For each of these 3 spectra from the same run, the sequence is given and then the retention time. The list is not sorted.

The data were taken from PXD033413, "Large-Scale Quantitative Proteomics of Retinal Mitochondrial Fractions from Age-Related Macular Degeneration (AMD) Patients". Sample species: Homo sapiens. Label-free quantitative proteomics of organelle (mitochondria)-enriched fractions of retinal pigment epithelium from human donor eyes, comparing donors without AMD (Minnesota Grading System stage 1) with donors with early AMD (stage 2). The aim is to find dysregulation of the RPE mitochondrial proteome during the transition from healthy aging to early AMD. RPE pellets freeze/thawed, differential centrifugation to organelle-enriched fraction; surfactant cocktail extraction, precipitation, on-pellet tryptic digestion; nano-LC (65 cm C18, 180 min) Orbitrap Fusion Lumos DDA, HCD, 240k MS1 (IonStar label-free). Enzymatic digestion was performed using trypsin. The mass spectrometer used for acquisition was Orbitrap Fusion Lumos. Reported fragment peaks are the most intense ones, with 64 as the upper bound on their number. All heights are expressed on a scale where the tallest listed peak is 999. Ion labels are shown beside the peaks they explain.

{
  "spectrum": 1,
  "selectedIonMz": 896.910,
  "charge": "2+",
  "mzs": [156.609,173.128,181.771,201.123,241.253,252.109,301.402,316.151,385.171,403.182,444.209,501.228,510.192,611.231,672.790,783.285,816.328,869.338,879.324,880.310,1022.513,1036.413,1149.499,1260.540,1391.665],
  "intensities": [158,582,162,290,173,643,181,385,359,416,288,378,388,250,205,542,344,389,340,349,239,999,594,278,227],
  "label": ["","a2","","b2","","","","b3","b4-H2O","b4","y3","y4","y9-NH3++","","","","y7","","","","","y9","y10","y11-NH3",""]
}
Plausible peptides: {"SIDSLQLGYAEDGHC[+57.0215]K": "99%"}
Recorded at 52.9 min

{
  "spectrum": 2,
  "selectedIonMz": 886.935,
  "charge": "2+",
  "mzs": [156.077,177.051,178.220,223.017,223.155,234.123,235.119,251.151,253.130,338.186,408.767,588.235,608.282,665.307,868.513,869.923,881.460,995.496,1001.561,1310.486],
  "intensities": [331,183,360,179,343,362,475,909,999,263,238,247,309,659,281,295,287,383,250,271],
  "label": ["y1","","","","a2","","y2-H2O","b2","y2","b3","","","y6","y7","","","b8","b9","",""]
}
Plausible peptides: {"LHSTSQNINLGPSGNPH": "99%"}
Recorded at 29.7 min

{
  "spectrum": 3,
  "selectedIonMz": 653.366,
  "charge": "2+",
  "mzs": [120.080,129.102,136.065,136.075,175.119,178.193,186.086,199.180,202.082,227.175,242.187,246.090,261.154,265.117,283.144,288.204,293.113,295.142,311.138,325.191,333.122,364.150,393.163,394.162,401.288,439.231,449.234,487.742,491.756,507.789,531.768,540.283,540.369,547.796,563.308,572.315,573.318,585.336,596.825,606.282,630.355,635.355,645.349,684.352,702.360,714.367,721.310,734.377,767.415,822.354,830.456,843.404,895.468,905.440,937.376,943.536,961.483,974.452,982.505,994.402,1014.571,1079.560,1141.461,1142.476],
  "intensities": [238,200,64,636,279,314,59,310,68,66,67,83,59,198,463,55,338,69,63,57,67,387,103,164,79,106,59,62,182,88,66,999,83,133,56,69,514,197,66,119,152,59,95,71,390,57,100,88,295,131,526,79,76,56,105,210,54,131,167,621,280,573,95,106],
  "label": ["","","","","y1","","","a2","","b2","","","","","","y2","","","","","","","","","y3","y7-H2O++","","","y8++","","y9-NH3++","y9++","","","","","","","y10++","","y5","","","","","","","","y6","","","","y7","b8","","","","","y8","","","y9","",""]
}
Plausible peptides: {"LLPSQHNDIIR": "99%"}
Recorded at 36.8 min